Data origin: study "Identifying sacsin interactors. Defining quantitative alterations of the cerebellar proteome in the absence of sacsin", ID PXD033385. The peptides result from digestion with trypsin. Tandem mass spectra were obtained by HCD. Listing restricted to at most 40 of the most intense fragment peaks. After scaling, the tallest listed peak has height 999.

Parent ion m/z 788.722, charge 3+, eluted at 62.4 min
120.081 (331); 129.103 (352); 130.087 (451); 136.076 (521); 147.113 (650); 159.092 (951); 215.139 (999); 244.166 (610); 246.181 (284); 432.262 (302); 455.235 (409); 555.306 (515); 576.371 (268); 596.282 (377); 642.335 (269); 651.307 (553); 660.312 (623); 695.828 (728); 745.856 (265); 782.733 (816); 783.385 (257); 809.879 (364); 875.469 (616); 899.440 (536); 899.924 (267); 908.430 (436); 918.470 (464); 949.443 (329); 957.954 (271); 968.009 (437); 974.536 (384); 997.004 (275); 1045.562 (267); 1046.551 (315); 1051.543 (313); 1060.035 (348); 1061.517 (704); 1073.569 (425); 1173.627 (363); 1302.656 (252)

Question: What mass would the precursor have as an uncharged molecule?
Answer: Taking the proton mass 1.00728 off the m/z and then multiplying by 3 gives 2363.144 Da.

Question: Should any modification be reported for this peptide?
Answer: No modifications to list.

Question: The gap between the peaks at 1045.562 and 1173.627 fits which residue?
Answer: Subtraction gives 128.065, which matches the residue mass of glutamine (Q) (128.059).

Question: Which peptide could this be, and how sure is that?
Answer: ELESFRHYEQAVEQSVWVK
P(correct): 0.99

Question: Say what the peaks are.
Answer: 215.139 = a2, 159.092 = imm. W, 782.733 = prec-H2O+++, 695.828 = b11++, 1061.517 = y17++, 147.113 = y1, 660.312 = b10++, 875.469 = y7, 651.307 = b10-H2O++, 899.440 = b7, 136.076 = imm. Y, 130.087 = y1-NH3, 908.430 = b15-H2O++, 974.536 = y8, 596.282 = b9++, 809.879 = b13++, 1173.627 = y10, 129.103 = y1-H2O, 120.081 = imm. F, 432.262 = y3, 246.181 = y2, 997.004 = y16++, 957.954 = b16-H2O++, 1045.562 = y9, 1302.656 = y11